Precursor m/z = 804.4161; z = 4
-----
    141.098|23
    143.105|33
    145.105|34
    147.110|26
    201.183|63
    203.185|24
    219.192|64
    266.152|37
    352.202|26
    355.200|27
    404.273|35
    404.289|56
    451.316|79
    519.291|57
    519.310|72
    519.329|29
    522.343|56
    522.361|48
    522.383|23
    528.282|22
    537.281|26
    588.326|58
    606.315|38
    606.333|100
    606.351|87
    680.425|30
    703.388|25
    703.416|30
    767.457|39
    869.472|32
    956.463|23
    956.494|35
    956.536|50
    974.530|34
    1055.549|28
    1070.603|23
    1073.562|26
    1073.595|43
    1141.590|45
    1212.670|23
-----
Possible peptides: {"[+304.2054]-VDSPPSSVSTNGISSPSVAASSESSAAK[+304.2054]": 0.90}
Elemental formula: C120[13C]14H224N36[15N]2O52
Precursor mass error: -3.4 ppm
Share of listed intensity explained: 43%
Cleavages seen: 10 of 27
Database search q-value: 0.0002
Observed mass: 3213.635 Da
Assigned peaks:
-----
    141.098|23 [?]
    143.105|33 [?]
    145.105|34 [?]
    147.110|26 [?]
    201.183|63 [?]
    203.185|24 [?]
    219.192|64 [?]
    266.152|37 [?]
    352.202|26 [?]
    355.200|27 [int(PSVA)]
    404.273|35 [?]
    404.289|56 [b1]
    451.316|79 [y1]
    519.291|57 [?]
    519.310|72 [b2]
    519.329|29 [?]
    522.343|56 [?]
    522.361|48 [y2]
    522.383|23 [?]
    528.282|22 [?]
    537.281|26 [?]
    588.326|58 [b3-H2O]
    606.315|38 [?]
    606.333|100 [b3]
    606.351|87 [?]
    680.425|30 [y4]
    703.388|25 [b4]
    703.416|30 [?]
    767.457|39 [y5]
    869.472|32 [b6-H2O]
    956.463|23 [?]
    956.494|35 [b7-H2O]
    956.536|50 [?]
    974.530|34 [?]
    1055.549|28 [b8-H2O]
    1070.603|23 [?]
    1073.562|26 [b8]
    1073.595|43 [?]
    1141.590|45 [y9]
    1212.670|23 [?]
-----

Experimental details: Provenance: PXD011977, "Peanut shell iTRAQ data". Organism of origin: Arachis hypogaea. Cleaved with trypsin. Run on TripleTOF 5600.